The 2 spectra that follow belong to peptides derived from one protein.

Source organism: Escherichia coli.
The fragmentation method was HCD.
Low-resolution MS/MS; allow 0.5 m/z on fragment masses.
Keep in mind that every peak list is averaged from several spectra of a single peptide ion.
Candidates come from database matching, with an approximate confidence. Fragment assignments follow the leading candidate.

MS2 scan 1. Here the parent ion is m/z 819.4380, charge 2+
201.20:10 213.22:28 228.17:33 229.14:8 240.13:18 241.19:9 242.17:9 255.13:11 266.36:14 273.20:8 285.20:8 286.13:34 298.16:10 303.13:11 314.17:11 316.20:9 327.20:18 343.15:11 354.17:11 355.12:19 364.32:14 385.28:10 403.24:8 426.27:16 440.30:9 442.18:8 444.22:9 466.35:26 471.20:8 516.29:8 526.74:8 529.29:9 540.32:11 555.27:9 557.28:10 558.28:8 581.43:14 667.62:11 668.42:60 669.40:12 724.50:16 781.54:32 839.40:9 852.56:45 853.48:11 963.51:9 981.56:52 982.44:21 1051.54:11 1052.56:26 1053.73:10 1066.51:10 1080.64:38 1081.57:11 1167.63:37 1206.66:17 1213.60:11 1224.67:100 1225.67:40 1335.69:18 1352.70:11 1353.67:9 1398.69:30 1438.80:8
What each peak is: 1224.67 y12, 668.42 y6, 981.56 y9, 852.56 y8, 1225.67 y12+i, 1080.64 y10, 1167.63 y11, 286.13 b3, 781.54 y7, 466.35 y4, 982.44 y9+i, 1335.69 y13-17, 1206.66 y12-18, 581.43 y5, 669.40 y6+i, 540.32 b6-18, 1081.57 y10+i, 853.48 y8+i, 1352.70 y13, 839.40 b9-18, 1353.67 y13+i, 242.17 y2-18, 471.20 b5, 558.28 b6
Leading candidate: ADVQGSVEAISDSL[Label:13C(6)]LK
Assignment confidence: almost certain, 99%

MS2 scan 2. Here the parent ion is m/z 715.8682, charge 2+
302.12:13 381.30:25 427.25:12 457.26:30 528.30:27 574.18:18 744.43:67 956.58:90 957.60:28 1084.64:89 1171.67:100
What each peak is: 1171.67 y11, 956.58 y8, 1084.64 y10, 744.43 y6, 457.26 b6-18, 957.60 y8+i, 528.30 y4, 381.30 y3, 574.18 b7
Leading candidate: GMASGAVIESFL[Label:13C(6)]DK
Assignment confidence: almost certain, 99%

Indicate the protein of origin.
Translation initiation factor IF-2 (infB, P0A705).

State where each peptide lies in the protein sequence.
GMASGAVIESFLDK (563-576), ADVQGSVEAISDSLLK (695-710).

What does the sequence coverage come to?
They cover 3% of the protein, 30 of its 890 residues.